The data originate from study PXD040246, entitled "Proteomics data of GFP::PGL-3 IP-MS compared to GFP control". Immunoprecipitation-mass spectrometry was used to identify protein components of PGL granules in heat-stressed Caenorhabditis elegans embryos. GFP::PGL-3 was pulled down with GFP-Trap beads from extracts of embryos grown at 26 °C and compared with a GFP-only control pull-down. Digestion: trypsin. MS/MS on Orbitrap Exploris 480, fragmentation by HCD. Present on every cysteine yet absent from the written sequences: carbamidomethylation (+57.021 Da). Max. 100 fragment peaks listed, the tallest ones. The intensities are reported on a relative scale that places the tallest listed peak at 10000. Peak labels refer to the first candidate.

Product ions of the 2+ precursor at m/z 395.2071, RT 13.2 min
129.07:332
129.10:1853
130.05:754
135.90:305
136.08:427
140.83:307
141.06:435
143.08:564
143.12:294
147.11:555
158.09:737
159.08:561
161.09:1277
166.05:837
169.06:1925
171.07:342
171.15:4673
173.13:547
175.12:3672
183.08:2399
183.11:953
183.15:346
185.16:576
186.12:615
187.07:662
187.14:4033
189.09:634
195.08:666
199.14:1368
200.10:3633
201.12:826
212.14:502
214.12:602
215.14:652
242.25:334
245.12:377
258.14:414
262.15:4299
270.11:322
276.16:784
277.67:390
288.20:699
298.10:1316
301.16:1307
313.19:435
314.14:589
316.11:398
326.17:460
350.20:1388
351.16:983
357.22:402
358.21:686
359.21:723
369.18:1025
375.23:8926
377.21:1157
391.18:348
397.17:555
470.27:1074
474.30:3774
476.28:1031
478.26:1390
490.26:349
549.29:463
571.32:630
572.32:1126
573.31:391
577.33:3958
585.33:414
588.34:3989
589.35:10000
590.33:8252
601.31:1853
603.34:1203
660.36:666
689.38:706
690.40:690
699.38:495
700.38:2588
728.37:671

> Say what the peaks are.
175.12 -> y1; 262.15 -> y2; 375.23 -> y3; 474.30 -> y4; 603.34 -> y5; 660.36 -> y6; 187.07 -> b2; 316.11 -> b3; 158.09 -> y1-NH3; 245.12 -> y2-NH3; 357.22 -> y3-H2O; 358.21 -> y3-NH3; 169.06 -> b2-H2O; 298.10 -> b3-H2O; 397.17 -> b4-H2O; 159.08 -> a2

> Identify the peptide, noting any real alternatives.
EGEVLSR
How sure: 99%

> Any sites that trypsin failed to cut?
Zero missed sites.